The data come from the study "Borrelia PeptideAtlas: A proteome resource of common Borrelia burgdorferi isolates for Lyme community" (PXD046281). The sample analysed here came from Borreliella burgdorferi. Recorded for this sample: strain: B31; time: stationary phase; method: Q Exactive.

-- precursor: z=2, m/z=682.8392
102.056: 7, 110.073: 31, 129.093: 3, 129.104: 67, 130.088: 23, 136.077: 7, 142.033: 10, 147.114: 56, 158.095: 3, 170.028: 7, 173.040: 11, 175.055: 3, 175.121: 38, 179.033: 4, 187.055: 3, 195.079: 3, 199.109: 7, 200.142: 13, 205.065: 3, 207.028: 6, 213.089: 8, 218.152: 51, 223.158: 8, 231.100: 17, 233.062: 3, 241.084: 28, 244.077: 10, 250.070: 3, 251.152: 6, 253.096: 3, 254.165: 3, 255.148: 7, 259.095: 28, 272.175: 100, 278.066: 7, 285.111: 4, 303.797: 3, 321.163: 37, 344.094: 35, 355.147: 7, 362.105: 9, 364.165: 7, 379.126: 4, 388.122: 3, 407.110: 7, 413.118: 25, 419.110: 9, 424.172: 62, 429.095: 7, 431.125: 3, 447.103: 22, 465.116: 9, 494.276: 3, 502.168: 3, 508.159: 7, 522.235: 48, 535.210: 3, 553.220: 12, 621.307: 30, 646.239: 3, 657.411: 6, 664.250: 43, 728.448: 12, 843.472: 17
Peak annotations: none made
Top candidate: unidentified